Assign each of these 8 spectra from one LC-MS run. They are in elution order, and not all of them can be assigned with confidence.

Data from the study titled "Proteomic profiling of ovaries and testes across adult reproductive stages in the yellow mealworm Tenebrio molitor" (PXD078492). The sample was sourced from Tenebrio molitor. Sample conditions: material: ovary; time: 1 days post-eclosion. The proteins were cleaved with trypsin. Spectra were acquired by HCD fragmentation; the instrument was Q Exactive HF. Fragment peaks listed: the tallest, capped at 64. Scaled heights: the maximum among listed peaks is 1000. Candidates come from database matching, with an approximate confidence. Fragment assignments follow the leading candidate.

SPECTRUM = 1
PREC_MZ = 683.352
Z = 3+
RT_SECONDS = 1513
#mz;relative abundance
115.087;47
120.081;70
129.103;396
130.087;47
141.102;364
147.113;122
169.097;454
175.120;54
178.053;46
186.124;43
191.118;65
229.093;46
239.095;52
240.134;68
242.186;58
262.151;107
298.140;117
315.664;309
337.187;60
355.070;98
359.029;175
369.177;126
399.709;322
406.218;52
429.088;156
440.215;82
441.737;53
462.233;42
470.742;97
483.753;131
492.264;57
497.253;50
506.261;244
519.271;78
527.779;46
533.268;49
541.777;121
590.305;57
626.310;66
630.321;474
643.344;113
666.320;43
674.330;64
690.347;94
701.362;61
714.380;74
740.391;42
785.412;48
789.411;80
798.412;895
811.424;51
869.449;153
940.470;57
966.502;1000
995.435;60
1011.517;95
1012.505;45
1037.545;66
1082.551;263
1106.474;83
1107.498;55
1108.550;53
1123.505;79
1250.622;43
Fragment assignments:
  129.103 b2²⁺
  141.102 int(AP-CO)
  169.097 int(AP)
  175.120 y1
  240.134 int(APA)
  262.151 y2
  298.140 int(EAP)
  315.664 y6²⁺
  337.187 int(APAP)
  369.177 int(EAPA)
  399.709 y8²⁺
  406.218 b7²⁺
  440.215 int(PAEAA)
  462.233 y4
  470.742 b8²⁺
  483.753 y10²⁺
  497.253 b9-H2O²⁺
  506.261 b9²⁺
  519.271 y11²⁺
  533.268 y5
  541.777 b10²⁺
  590.305 b11²⁺
  626.310 b5-NH3
  630.321 y6
  643.344 b5
  701.362 y7
  740.391 b6
  785.412 b16-NH3²⁺
  798.412 y8
  811.424 b7
  869.449 y9
  940.470 b8
  966.502 y10
  1011.517 b9
  1037.545 y11
  1082.551 b10
  1250.622 b12
Candidates: {"KKE[+57.0215]EAPAEAAPAPAPAAESR": "very weak", "KKEE[+57.0215]APAEAAPAPAPAAESR": "very weak", "[+57.0215]-KKEEAPAEAAPAPAPAAESR": "very weak", "KK[+57.0215]EEAPAEAAPAPAPAAESR": "very weak"}

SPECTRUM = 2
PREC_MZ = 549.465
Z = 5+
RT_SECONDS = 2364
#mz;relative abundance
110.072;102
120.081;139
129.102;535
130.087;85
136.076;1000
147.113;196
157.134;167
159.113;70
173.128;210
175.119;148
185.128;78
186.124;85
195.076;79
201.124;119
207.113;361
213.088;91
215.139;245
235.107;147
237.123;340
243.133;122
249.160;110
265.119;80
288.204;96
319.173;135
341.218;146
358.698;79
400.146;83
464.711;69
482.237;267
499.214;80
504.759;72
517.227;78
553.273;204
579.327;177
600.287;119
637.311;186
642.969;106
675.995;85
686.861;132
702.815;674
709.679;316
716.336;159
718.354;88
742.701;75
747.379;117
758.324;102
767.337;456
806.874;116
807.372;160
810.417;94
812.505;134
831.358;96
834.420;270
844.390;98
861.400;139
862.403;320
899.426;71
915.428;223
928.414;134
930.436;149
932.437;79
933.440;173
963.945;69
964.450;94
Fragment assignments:
  110.072 imm(H)
  120.081 imm(F)
  159.113 a2
  175.119 y1
  358.698 y6²⁺
  499.214 b5-H2O
  517.227 b5
  579.327 y5
  642.969 y16³⁺
  675.995 y17³⁺
  709.679 y18³⁺
  742.701 y19³⁺
  806.874 y13²⁺
  807.372 y13²⁺ 13C
  862.403 y14-NH3²⁺
  899.426 y15²⁺
  963.945 y16²⁺
  964.450 y16²⁺ 13C
Candidates: {"VSDNTVTVEGKHEEKEDEHGFISR via the M+1 peak": "strong"}

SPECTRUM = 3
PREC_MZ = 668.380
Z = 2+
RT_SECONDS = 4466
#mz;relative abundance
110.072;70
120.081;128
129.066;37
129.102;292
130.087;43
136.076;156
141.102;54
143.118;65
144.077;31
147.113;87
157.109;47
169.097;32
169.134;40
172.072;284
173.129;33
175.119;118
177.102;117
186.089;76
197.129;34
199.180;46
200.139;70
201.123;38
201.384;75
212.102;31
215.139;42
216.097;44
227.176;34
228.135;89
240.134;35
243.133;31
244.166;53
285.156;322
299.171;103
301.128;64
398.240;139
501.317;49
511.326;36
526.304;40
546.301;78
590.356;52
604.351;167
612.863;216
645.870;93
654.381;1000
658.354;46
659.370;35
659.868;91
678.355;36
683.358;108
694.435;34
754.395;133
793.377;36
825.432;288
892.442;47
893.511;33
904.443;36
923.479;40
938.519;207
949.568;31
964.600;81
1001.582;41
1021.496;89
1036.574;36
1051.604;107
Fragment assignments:
  110.072 imm(H)
  144.077 a1
  157.109 y1-H2O
  172.072 b1
  175.119 y1
  285.156 b2
  398.240 b3
  511.326 b4
  526.304 y10²⁺
  546.301 y5
  659.370 precursor-H2O²⁺
  659.868 precursor-NH3²⁺
  683.358 y6
  754.395 y7
  825.432 y8
  938.519 y9
  1051.604 y10
Candidates: {"[+43.0058]-QILIAAHGNSLR": "strong"}

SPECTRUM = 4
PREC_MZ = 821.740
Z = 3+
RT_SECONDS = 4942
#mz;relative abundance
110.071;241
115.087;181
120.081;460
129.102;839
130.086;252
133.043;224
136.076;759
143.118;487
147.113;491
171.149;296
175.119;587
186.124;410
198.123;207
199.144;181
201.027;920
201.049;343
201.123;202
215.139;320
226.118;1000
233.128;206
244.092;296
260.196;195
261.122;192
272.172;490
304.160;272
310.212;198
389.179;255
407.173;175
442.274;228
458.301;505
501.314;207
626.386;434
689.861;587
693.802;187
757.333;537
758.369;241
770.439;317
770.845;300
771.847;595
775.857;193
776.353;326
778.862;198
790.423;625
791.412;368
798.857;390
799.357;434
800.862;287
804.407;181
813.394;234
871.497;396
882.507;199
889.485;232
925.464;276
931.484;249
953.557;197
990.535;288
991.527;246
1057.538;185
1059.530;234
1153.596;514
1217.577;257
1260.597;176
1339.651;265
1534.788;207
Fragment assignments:
  129.102 y1-H2O
  130.086 y1-NH3
  133.043 imm(C(cam))
  147.113 y1
  215.139 b2
  260.196 y2
  310.212 b3-H2O
  458.301 y4
  626.386 y6
  770.439 y8
  871.497 y9
  1057.538 y11
  1217.577 y12
Candidates: {"ITISQGSSTELQC[+57.0215]DATGSPAPTIK via the M+1 peak": "strong"}

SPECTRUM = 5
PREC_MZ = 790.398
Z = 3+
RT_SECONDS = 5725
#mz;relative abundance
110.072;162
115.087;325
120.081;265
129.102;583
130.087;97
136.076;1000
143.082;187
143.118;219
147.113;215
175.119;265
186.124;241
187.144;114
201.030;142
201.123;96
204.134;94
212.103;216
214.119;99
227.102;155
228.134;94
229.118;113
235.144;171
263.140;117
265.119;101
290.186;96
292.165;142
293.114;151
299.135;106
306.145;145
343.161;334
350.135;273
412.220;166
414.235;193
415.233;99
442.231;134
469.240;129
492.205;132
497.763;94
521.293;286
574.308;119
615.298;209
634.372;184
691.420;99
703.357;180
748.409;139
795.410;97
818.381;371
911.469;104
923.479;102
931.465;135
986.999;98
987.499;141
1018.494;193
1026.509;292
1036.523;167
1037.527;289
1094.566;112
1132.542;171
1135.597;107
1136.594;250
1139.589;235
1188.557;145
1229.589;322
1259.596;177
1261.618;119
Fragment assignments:
  110.072 imm(H)
  129.102 a2
  136.076 imm(Y)
  175.119 y1
  201.123 int(SI)
  212.103 int(PN)
  228.134 int(VQ)
  229.118 int(DL)
  235.144 int(YV-CO)
  263.140 int(YV)
  265.119 int(EY-CO)
  293.114 int(EY)
  299.135 int(PNS)
  412.220 int(LPNS)
  521.293 b5
  574.308 y4
  615.298 y10²⁺
  634.372 b6
  703.357 y5
  748.409 b7
  818.381 y6
  911.469 b8
  931.465 y7
  1018.494 y8
  1026.509 b9
  1132.542 y9
  1139.589 b10
  1229.589 y10
Candidates: {"GVQHVINYDLPNSIDEYVHR via the M+1 peak": "very strong"}

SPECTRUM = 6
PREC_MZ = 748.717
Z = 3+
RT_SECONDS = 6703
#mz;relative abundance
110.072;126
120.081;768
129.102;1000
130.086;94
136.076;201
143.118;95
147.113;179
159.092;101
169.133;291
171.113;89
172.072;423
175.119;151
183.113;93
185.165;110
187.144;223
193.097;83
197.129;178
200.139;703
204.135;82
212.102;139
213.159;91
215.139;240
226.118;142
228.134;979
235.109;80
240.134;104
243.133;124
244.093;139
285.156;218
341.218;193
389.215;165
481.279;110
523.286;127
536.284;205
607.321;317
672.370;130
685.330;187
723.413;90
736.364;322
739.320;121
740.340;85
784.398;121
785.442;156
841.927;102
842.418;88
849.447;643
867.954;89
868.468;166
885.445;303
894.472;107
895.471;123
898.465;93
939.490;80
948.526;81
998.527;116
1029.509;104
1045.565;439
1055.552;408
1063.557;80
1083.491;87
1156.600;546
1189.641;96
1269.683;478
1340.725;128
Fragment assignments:
  120.081 imm(F)
  129.102 y1-H2O
  130.086 y1-NH3
  147.113 y1
  172.072 b2
  200.139 y2-H2O
  285.156 b3
  389.215 y4
  523.286 y10²⁺
  536.284 y5
  607.321 y6
  736.364 y7
  739.320 b7-NH3
  849.447 y8
  1045.565 y10
Candidates: {"GNLEDQVVQTNPVLEAFGNAK via the M+1 peak": "very strong"}

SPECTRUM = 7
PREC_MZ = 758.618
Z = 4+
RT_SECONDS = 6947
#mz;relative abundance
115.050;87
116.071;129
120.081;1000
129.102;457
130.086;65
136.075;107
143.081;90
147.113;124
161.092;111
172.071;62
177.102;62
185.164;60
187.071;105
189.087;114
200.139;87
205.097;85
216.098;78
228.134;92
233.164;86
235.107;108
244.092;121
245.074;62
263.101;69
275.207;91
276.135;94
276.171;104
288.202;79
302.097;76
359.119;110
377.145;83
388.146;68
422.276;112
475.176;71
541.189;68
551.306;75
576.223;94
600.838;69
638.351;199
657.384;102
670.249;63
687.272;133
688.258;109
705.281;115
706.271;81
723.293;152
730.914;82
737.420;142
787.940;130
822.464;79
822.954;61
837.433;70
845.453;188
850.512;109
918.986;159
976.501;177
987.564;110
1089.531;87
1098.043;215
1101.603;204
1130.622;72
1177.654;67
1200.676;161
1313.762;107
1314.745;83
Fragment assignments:
  115.050 int(GG)
  120.081 imm(F)
  129.102 y1-H2O
  130.086 y1-NH3
  147.113 y1
  161.092 a2
  172.071 int(NG)
  187.071 int(GE)
  189.087 b2
  216.098 int(TN)
  228.134 int(LGG)
  235.107 int(DF-CO)
  244.092 int(GGE)
  263.101 int(DF)
  275.207 y2
  276.171 int(FK)
  302.097 int(GED)
  359.119 int(GGED)
  377.145 int(FDN)
  388.146 int(TNGD)
  422.276 y3
  475.176 b5
  551.306 y9²⁺
  576.223 b6
  600.838 y10²⁺
  638.351 y5
  657.384 y11²⁺
  705.281 b7-H2O
  706.271 b7-NH3
  723.293 b7
  730.914 y12²⁺
  737.420 y6
  787.940 y13²⁺
  845.453 y14²⁺
  850.512 y7
  918.986 y15²⁺
  976.501 y16²⁺
  987.564 y8
  1089.531 y19-NH3²⁺
  1098.043 y19²⁺
  1101.603 y9
  1200.676 y10
  1313.762 y11
Candidates: {"STNGDTFLGGEDFDNFLVNHLVSEFKK via the M+1 peak": "very strong"}

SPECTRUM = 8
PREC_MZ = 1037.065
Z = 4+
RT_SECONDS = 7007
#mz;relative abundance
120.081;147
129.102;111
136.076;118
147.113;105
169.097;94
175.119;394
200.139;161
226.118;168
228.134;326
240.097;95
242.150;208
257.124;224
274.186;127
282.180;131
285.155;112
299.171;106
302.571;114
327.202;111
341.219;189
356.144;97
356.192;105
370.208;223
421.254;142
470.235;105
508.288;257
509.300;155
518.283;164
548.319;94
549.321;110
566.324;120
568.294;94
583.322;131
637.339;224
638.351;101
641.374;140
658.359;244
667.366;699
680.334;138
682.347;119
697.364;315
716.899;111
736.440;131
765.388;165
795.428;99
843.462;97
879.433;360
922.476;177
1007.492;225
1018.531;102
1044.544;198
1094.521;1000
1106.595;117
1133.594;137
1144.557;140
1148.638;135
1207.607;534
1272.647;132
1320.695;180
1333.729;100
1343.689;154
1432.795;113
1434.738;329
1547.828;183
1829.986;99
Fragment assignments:
  120.081 imm(F)
  169.097 int(PA)
  175.119 y1
  200.139 a2
  226.118 int(PQ)
  228.134 b2
  242.150 int(QL)
  257.124 int(QQ)
  274.186 y2
  282.180 int(PAL)
  285.155 int(NAV)
  299.171 int(LNA)
  327.202 b3
  341.219 int(LLN)
  356.192 int(VQQ)
  370.208 int(LQQ)
  421.254 y3
  470.235 int(VQQN)
  508.288 y4
  583.322 b5
  637.339 y5
  680.334 b6-NH3
  697.364 b6
  765.388 y6
  879.433 y7
  922.476 b8
  1007.492 y8
  1018.531 b9-NH3
  1094.521 y9
  1148.638 b10
  1207.607 y10
  1320.695 y11
  1333.729 b12
  1432.795 b13
  1434.738 y12
  1547.828 y13
Candidates: {"QVVQQNPQLLNAVLQQLGQTNPALLNLISQNQESFVR via the M+2 peak": "strong"}